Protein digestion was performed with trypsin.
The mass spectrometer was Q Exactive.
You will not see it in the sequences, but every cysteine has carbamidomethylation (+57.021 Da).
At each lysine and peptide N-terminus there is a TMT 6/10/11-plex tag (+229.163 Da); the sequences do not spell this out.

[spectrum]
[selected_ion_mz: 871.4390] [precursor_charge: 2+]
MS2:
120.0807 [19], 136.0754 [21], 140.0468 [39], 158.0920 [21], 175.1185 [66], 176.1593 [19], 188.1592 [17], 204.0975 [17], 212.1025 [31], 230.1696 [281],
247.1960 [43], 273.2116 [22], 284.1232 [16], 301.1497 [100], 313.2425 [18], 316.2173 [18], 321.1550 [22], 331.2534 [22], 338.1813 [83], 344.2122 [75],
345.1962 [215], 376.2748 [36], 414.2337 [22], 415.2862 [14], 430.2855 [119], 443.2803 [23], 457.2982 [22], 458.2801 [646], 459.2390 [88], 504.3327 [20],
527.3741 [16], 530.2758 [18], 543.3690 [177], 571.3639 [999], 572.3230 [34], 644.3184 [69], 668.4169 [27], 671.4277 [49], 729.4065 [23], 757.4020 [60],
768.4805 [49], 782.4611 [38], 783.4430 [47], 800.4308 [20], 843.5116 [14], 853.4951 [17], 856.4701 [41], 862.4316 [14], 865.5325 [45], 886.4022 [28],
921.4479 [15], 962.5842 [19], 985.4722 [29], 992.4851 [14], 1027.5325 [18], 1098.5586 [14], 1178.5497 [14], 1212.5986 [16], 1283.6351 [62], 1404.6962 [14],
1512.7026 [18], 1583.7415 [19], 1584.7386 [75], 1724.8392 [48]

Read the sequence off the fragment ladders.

Converting the precursor at m/z 871.4390 (2+) to neutral mass gives 1740.863 Da.

From a start of water plus a proton (19.018), the y ions read from the C-terminal end:
y1 175.1185: +156.1007 = R
y2 338.1813: +163.0628 = Y
y ion 886.4022: +548.2209 = a gap, not read here
y ion 985.4722: +99.0700 = V
y ion 1098.5586: +113.0864 = L/I
y ion 1212.5986: +114.0400 = N
y ion 1283.6351: +71.0365 = A
Whole peptide (MH+) minus the last y ion: 458.24 = possibly D + N, after taking off the terminal +229.16 (order not shown)

b series, N-terminal end first, starting from the mass of a proton (1.007):
b1 344.2122: +343.2049 = N with the terminal +229.16
b2 459.2390: +115.0268 = D
b3 530.2758: +71.0368 = A
b4 644.3184: +114.0426 = N
b5 757.4020: +113.0836 = L/I
b6 856.4701: +99.0681 = V
b8 1027.5325: +171.0624 = possibly G + N (order not shown)
b ion 1404.6962: +377.1637 = a gap, not read here
Difference between MH+ less water and the last b ion: 319.16 = possibly R + Y (order not shown)

So far the sequence reads NDANLV<gap 171.0624><gap 377.1637>YR, with masses in place of the unread parts. Read L as L or I.

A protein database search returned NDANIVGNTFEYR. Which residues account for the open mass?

Gap 171.0624 -> GN (171.064)
Gap 377.1637 -> TFE (377.159)
Whole peptide: calculated 1740.863 Da, measured 1740.863.

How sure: 99%
Assignments: 120.0807 (imm F) | 136.0754 (imm Y) | 158.0920 (y1-NH3) | 175.1185 (y1) | 230.1696 (intact tag) | 316.2173 (a1) | 321.1550 (y2-NH3) | 338.1813 (y2) | 344.2122 (b1) | 459.2390 (b2) | 530.2758 (b3) | 644.3184 (b4) | 729.4065 (a5) | 757.4020 (b5) | 856.4701 (b6) | 862.4316 (precursor-H2O++) | 886.4022 (y7) | 985.4722 (y8) | 1027.5325 (b8) | 1098.5586 (y9) | 1212.5986 (y10) | 1283.6351 (y11) | 1404.6962 (b11)